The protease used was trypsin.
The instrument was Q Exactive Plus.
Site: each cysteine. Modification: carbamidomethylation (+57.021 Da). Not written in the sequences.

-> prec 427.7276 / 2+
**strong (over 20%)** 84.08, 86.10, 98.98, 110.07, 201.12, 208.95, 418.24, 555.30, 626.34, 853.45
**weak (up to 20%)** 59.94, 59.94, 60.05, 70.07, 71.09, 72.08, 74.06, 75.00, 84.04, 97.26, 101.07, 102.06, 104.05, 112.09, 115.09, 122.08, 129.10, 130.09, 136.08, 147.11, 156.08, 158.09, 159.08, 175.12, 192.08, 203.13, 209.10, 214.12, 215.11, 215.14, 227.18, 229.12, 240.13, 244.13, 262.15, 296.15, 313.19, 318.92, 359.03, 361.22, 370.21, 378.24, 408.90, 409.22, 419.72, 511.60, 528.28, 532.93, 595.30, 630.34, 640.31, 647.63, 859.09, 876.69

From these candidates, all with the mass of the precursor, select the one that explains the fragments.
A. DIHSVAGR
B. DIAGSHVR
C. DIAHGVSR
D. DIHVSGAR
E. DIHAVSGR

C.

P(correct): 0.99
Annotation: y1 at 175.12; y2 at 262.15; y3 at 361.22; y4 at 418.24; y5 at 555.30; y6 at 626.34; y7^2+ at 370.21; b2 at 229.12; y1-NH3 at 158.09; a2 at 201.12; int(AH) at 209.10; int(GVS) at 244.13; immonium S at 60.05; immonium V at 72.08; immonium L/I at 86.10; immonium H at 110.07; immonium R-NH3 at 112.09